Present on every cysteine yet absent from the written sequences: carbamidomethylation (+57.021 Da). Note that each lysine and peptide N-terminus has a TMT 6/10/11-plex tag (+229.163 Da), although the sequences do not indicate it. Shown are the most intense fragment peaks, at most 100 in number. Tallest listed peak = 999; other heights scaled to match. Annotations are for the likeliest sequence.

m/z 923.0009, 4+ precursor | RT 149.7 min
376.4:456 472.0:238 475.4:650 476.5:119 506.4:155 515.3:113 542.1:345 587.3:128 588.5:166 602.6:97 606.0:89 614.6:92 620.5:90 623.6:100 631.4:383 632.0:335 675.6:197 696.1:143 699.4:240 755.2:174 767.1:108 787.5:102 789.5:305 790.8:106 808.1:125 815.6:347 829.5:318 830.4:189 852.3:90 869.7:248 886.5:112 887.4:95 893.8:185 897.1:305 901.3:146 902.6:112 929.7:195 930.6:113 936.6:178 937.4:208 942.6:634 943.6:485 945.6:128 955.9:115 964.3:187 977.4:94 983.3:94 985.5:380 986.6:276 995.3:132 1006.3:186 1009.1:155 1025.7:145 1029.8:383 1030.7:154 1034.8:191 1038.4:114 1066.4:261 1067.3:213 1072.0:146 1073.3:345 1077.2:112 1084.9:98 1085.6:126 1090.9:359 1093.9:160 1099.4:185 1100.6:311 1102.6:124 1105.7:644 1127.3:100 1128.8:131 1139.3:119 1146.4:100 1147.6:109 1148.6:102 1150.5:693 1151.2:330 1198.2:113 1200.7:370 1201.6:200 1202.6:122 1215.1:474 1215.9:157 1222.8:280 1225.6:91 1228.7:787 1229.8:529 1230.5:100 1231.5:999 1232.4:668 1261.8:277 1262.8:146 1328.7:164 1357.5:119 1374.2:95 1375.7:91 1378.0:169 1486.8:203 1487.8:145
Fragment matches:
ion	m/z
y1 +K	376.4
y2 +V	475.4
y3 +L	588.5
y4 +S	675.6
y5 +N	789.5
y6 +F	936.6
y9 +PEV	1261.8
y9^2	631.4
y10^2 +E	696.1
y17^2	1090.9
y20^2 +PAL	1231.5
b6	829.5
b7 +I	942.6
b9 +SA	1100.6
b10 +Q	1228.7
b16^2	929.7
b18^2 +IS	1029.8
b20^2 +QL	1150.5
b21^2 +E	1215.1
y2 M+1	476.5
b6 M+1	830.4
b7 M+1	943.6
b10 M+1	1229.8
y9 M+1	1262.8
Top candidate: SPSDVNISAQPALSNFISQLEPEVFNSLVK (prob. 99%)
Modified residues: only the fixed ones | Precursor mass error: -0.6 ppm | Bond coverage: 15 of 29 | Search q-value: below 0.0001 | Source protein: Protein TASOR (TASOR, Q9UK61) | Residues: 1193-1222 | Measured neutral mass: 3687.974 Da | Residues the ladder does not order: S1-N6, S8-A9, P11-L13, S14-F16, I17-S18, Q19-L20, P22-V24

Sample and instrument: Taxon: Homo sapiens. Digestion was done with trypsin. Tandem mass spectra were obtained on Orbitrap Fusion by means of CID fragmentation. MS2 resolution: low (0.5 m/z tolerance).